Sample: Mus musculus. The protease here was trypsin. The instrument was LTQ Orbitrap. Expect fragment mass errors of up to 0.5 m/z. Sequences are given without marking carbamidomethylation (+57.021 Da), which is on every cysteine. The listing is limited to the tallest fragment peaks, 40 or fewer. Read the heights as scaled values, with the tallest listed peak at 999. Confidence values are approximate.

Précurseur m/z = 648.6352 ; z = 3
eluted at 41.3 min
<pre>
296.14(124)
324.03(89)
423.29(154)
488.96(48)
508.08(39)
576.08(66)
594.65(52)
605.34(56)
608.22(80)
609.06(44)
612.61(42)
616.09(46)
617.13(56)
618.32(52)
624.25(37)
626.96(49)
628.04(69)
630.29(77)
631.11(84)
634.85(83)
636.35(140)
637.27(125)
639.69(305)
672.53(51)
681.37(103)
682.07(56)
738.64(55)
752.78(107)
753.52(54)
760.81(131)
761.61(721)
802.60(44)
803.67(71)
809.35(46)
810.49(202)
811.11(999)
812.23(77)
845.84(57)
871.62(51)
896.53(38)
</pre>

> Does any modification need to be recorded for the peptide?
Yes. To be listed: a heavy SILAC label on K16.

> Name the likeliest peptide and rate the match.
CYVCEQQTHGVFNPAK[Label:13C(6)]
Chance of being right: 98%

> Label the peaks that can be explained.
296.14: a2; 324.03: b2; 423.29: b3; 488.96: y9 2+; 617.13: y11 2+; 681.37: y6 or y12 2+; 738.64: y7; 752.78: y13-H2O 2+ or y13-NH3 2+; 761.61: y13 2+; 811.11: y14 2+; 896.53: b15 2+

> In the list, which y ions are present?
y7, y9, y11, y13 and y14.

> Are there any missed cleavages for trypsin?
Missed cleavages: none.

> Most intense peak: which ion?
The ion y14 2+ gives the peak at m/z 811.11; it corresponds to the last 14 residues (VCEQQTHGVFNPAK), charge 2+.

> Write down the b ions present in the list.
b2, b3 and b15.